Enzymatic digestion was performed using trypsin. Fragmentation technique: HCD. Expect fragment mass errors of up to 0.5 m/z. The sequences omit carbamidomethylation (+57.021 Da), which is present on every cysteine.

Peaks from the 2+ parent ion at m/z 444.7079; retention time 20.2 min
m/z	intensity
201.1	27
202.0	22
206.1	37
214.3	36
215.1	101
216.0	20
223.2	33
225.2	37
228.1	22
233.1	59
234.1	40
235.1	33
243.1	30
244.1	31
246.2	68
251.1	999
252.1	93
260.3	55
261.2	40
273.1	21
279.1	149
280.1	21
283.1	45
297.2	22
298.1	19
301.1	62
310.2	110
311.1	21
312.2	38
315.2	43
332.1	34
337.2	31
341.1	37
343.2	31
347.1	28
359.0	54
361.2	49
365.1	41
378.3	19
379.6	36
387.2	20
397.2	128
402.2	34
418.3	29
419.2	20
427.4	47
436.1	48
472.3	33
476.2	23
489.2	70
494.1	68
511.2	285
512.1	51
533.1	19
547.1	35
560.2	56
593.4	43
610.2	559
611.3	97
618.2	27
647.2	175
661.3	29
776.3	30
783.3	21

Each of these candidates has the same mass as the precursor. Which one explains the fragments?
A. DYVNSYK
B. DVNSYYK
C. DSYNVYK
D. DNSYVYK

A = DYVNSYK.

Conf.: 0.98
Peaks accounted for:
  310.2 y2
  397.2 y3
  511.2 y4
  610.2 y5
  279.1 b2
  251.1 a2
  512.1 y4 isotope
  611.3 y5 isotope